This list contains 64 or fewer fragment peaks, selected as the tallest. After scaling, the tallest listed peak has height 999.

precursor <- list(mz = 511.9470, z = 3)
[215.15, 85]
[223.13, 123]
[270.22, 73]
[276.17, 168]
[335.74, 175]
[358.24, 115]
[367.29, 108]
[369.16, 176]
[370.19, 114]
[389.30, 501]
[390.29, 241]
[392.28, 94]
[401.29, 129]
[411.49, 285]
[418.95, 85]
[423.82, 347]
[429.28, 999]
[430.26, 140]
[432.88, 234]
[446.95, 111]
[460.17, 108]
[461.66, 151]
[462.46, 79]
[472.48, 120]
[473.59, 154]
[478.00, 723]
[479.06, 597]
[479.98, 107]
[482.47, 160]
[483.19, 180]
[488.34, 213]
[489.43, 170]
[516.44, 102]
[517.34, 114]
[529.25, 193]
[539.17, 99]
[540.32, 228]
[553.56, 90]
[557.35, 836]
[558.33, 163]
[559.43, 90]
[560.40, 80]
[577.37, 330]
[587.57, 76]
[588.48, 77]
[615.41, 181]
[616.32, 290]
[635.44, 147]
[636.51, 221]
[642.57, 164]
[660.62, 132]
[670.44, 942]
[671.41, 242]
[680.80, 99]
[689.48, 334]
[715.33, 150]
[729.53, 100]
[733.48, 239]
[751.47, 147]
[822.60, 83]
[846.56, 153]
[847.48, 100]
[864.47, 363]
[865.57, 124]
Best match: SYNLVSSLIQPGQK
Assignment confidence: high, 99%
Elemental formula: C68H112N18O22 | Theoretical neutral mass: 1532.8199 Da | Mass error: -0.4 ppm | Matched intensity: 41% | Cleavages seen: 6 of 13 | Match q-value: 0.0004 | Protein: Thiol peroxidase, putative (tpx, Q601B9) | Species: Mesomycoplasma hyopneumoniae | Neutral mass: 1532.819 Da | Stretches of unproven order: S1-Y2, N3-V5, P11-K14
Peak identities:
429.28 → y4
670.44 → y6
557.35 → y5
864.47 → b8
423.82 → b8-H2O++
577.37 → b5
671.41 → y6 13C
432.88 → b8++
540.32 → y5-NH3
642.57 → y12++
558.33 → y5 13C
751.47 → b7
430.26 → y4 13C
865.57 → b8 13C
223.13 → a2
392.28 → y7++
553.56 → b10++
270.22 → y5-H2O++

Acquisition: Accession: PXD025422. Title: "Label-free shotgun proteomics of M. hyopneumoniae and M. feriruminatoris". Species in the dataset: Mesomycoplasma hyopneumoniae 232 and Mycoplasma feriruminatoris. Conditions of this sample: strain: 232; material: cells; medium: Hayflick medium without glucose with 0.5% sodium pyruvate; time: 48 h growth. The enzyme used for digestion was trypsin. Acquired on LTQ Orbitrap Velos with CID. Low-resolution MS/MS; allow 0.5 m/z on fragment masses.